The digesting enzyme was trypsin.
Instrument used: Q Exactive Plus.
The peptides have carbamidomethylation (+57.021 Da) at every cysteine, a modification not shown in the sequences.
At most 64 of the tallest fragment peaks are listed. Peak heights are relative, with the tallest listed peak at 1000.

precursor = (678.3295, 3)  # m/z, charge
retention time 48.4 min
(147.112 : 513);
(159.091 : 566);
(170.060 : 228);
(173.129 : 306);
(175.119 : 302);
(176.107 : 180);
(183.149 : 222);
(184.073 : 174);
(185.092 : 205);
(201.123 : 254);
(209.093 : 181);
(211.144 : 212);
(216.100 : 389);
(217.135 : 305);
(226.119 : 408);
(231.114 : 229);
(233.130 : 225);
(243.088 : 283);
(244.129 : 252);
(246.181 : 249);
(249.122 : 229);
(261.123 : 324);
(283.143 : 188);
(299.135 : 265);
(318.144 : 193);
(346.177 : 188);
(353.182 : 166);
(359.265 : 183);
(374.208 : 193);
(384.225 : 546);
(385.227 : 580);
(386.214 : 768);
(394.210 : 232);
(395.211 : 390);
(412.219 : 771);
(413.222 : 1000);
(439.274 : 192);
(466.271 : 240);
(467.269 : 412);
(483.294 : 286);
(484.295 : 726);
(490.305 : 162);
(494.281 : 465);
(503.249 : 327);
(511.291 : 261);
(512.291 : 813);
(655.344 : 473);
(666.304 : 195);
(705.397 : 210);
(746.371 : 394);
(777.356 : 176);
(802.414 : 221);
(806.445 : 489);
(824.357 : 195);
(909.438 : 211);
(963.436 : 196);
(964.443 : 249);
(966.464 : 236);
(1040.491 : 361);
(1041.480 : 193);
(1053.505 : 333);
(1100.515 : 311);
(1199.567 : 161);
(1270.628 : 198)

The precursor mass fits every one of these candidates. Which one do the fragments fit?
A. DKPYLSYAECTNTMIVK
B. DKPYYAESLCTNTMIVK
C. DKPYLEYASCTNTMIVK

Answer: C
Series b and y, matched ions: 8 for A, 8 for B and 10 for C.

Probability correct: 0.99
Fragment ions: 147.11 (y1), 226.12 (b2-18), 244.13 (b2), 246.18 (y2), 346.18 (internal-TMI), 359.27 (y3), 374.21 (internal-PYL), 395.21 (y7-17^2+), 490.31 (y4), 503.25 (internal-PYLE), 705.40 (y6), 746.37 (b6), 806.45 (y7), 909.44 (b7), 963.44 (b8-17), 1053.51 (y9)